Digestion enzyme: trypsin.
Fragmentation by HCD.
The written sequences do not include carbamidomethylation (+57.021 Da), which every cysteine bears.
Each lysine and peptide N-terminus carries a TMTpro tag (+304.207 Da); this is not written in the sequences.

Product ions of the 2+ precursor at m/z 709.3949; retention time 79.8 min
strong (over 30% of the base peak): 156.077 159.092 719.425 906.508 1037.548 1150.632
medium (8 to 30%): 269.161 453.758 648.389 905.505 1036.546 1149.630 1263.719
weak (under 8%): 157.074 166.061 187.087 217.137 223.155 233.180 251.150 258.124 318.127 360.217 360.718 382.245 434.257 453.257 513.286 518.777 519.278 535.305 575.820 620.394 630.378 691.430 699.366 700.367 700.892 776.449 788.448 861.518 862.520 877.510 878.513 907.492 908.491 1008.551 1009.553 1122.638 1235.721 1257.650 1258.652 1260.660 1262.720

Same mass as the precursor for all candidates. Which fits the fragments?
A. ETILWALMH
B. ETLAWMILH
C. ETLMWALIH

(B)

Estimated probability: 99%
Assigned peaks: y1 = 156.077; y2 = 269.161; y3 = 382.245; y4 = 513.286; y5 = 699.366; b1 = 434.257; b2 = 535.305; b3 = 648.389; b4 = 719.425; b5 = 905.505; b6 = 1036.546; b7 = 1149.630; b8 = 1262.720; y2-H2O = 251.150; b3-H2O = 630.378; a3 = 620.394; a4 = 691.430; a5 = 877.510; a6 = 1008.551; internal AW = 258.124; internal WM = 318.127; immonium W = 159.092